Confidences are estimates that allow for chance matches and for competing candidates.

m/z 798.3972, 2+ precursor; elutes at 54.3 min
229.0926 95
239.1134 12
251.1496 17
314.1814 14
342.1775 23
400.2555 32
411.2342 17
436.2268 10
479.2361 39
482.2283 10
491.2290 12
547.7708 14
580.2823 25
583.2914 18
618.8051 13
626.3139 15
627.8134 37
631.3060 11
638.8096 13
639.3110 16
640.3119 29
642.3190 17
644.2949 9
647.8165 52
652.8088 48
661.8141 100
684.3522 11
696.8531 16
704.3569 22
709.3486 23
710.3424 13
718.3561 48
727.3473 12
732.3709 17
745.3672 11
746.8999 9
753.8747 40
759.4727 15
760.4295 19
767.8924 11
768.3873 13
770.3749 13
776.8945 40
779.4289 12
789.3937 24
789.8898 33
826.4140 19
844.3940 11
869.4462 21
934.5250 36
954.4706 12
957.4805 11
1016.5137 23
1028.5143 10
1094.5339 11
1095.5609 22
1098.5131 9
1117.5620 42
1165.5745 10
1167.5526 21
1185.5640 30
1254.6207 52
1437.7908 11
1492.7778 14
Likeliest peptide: [Carbamyl]-NAIHTFVQSGSHLAA 99%
Modifications: carbamylation on the N-terminus
Precursor error: -3.4 ppm
Taxon: Homo sapiens
Precursor neutral mass: 1594.780 Da
Fragment assignments:
411.2342: y(4)
642.3190: y(7)
770.3749: y(8)
869.4462: y(9)
1016.5137: y(10)
1117.5620: y(11)
1254.6207: y(12)
627.8134: y(12)++
684.3522: y(13)++
229.0926: b(2)
342.1775: b(3)
479.2361: b(4)
580.2823: b(5)
727.3473: b(6)
826.4140: b(7)
954.4706: b(8)
1185.5640: b(11)
661.8141: b(12)++
718.3561: b(13)++
753.8747: b(14)++
618.8051: y(12)-H2O++
1167.5526: b(11)-H2O
652.8088: b(12)-H2O++
745.3672: b(14)-NH3++
314.1814: a(3)
789.3937: precursor-H2O++
789.8898: precursor-NH3++
239.1134: int(HT)
251.1496: int(IH)

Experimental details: Sample origin: Homo sapiens. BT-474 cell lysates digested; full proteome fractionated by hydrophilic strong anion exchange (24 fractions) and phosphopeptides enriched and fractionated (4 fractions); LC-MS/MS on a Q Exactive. The sample: strain: BT-474; material: cultured breast cancer cells; extract: full proteome, hydrophilic strong anion exchange fractionation; fraction: 5. Fragmentation method: HCD.